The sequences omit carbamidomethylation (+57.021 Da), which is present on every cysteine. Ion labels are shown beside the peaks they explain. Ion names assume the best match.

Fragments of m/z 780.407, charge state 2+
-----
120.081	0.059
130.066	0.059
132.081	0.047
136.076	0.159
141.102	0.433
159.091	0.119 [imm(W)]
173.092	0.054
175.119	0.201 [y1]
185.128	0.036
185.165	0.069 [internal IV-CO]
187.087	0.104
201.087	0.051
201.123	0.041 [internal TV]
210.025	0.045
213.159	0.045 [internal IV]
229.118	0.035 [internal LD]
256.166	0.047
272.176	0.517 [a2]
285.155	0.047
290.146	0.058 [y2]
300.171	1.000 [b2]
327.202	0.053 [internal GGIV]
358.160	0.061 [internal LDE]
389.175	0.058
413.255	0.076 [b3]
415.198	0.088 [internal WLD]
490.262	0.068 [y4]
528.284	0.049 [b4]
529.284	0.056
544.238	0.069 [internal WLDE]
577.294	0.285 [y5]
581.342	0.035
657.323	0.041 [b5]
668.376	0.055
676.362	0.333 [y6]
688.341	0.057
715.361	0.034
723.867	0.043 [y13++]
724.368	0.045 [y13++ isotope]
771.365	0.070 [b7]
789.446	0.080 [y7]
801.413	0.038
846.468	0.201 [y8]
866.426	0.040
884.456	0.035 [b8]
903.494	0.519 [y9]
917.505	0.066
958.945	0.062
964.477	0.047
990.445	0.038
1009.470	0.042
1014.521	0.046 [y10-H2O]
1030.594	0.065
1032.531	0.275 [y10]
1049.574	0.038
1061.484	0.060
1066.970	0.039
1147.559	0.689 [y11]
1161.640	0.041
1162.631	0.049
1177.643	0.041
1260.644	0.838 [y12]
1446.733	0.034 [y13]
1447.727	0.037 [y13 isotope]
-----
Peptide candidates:
1. IWLDEGGIVSTVDR - 0.99
Modified residues: none
Chemical formula: C69H110N18O23
Explained intensity: 74%
Bond coverage: 12 of 13
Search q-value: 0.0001
Protein: Carboxyl-terminal-processing protease (prc, P73458)
Species: Synechocystis sp.
Precursor neutral mass: 1558.799 Da
Order taken from the database: T11-V12

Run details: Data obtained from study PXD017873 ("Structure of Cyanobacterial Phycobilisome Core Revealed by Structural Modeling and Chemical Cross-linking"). Biological source: Synechocystis sp. PCC 6803 substr. GT-S. Recorded for this sample: treatment: BS3 chemical cross-linking. Proteins were proteolysed with trypsin. Note that the instrument was Q Exactive HF.